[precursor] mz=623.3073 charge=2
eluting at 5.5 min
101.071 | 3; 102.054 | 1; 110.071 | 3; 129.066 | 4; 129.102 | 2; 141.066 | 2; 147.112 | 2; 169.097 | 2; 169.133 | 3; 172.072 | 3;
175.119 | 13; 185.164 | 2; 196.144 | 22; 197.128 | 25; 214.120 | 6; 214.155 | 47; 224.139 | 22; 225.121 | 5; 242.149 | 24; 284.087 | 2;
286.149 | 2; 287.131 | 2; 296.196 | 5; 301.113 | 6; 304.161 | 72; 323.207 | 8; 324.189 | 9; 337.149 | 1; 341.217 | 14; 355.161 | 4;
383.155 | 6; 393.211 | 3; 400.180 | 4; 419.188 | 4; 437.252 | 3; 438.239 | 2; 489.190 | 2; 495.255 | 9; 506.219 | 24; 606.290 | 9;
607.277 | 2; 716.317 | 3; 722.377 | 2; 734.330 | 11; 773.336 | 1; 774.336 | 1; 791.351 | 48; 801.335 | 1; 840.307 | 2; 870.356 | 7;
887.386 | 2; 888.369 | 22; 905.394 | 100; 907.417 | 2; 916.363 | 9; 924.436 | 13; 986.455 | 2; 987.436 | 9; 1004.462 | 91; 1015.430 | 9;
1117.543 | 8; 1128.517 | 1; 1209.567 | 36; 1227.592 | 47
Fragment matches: 175.119 y1 +R; 304.161 y2 +E; 419.188 y3 +D; 506.219 y4 +S; 734.330 y6 +EV; 791.351 y7 +G; 905.394 y8 +N; 1004.462 y9 +V; 1117.543 y10 +L; 242.149 b2 +QL; 341.217 b3 +V; 286.149 y2-H2O; 287.131 y2-NH3; 489.190 y4-NH3; 716.317 y6-H2O; 773.336 y7-H2O; 887.386 y8-H2O; 888.369 y8-NH3; 986.455 y9-H2O; 987.436 y9-NH3; 224.139 b2-H2O; 225.121 b2-NH3; 323.207 b3-H2O; 324.189 b3-NH3; 437.252 b4-H2O; 495.255 b5-NH3; 722.377 b7-H2O; 924.436 b9-H2O; 101.071 a1; 214.155 a2; 172.072 int NG; 214.120 int VN; 301.113 int NGE; 400.180 int VNGE; 102.054 imm E
Possible sequences:
1) QLVNGEVSDER [0.99]
Calculated monoisotopic mass: 1244.5997 Da; Backbone bonds with an ion: 9 of 10; Precursor neutral mass: 1244.600 Da; Order not shown by the fragments: E6-V7

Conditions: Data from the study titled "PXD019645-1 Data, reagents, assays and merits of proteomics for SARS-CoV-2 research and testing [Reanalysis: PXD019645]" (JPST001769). The data also served to build spectral libraries for DIA and PRM assays of SARS-CoV-2 proteins. Digestion enzyme: trypsin. Instrument for these spectra: Orbitrap Fusion Lumos.